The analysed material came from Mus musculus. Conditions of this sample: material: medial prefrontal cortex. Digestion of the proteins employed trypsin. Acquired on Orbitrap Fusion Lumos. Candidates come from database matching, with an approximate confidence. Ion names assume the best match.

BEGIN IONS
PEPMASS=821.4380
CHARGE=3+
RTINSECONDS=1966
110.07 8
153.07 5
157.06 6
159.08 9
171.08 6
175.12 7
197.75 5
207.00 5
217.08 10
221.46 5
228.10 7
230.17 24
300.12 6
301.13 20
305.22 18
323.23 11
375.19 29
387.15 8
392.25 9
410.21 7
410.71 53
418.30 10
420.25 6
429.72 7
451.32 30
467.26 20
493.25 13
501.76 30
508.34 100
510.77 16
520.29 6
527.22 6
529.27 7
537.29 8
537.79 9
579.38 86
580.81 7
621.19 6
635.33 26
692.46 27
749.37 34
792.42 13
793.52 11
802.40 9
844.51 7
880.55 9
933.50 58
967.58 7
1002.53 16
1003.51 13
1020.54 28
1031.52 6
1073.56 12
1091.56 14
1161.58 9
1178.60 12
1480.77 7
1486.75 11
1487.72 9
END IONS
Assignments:
y1 +K(tmtpro)	451.32
y2 +G	508.34
y3 +A	579.38
y4 +L	692.46
y5 +T	793.52
y6 +S	880.55
y7 +S	967.58
b1 +(tmtpro)-S	392.25
b3 +QD	635.33
b4 +N	749.37
b6 +AL	933.50
b7 +S	1020.54
b8 +A	1091.56
b9 +S	1178.60
b5-H2O	802.40
b7-H2O	1002.53
b7-NH3	1003.51
b8-H2O	1073.56
b9-NH3	1161.58
int SA	159.08
int SE	217.08
whole tag	305.22
Possible identities:
1. (tmtpro)-SQDNALSASSETSSTLAGK(tmtpro), 99%
Molecular formula: C89[13C]14H174N24[15N]4O40 | Monoisotopic mass: 2461.2793 Da | Precursor error: +5.2 ppm | Share of listed intensity explained: 57% | From protein: Unconventional myosin-IXa (Myo9a, Q8C170) | Taxon: Mus musculus | Order not shown by the fragments: Q2-D3, A5-L6, S10-T12